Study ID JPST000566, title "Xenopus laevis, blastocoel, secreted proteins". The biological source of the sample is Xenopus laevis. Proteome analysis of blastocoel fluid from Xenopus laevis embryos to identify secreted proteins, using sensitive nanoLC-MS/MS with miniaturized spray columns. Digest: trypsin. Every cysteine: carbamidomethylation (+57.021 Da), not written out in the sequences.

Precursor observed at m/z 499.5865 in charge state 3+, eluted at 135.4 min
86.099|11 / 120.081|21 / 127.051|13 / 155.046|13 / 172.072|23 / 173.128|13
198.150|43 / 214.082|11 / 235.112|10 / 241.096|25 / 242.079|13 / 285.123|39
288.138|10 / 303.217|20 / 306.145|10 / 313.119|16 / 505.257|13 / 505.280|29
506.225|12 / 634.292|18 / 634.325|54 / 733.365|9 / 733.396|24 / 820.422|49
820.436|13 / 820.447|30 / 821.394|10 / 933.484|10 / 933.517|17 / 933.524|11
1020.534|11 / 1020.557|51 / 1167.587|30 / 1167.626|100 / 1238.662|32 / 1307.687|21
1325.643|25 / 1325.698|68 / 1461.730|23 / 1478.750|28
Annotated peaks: y2 +RK (303.217), y4 +SD (505.280), y5 +E (634.325), y6 +V (733.396), y7 +S (820.422), y8 +L (933.484), y9 +S (1020.534), y10 +F (1167.587), y11 +A (1238.662), y12 +S (1325.643), b2 +GN (172.072), y12-H2O (1307.687), b2-NH3 (155.046), b3-H2O (241.096), b3-NH3 (242.079), b4-NH3 (313.119), FS internal (235.112), SAF-H2O internal (288.138), SAF internal (306.145), imm L/I (86.099), imm F (120.081)
Likeliest peptide: GNSAFSLSVESDRK
How sure: confident, 99%
Mods: none | Molecular formula: C62H101N19O24 | Stretches of unproven order: G1-N2, S11-D12, R13-K14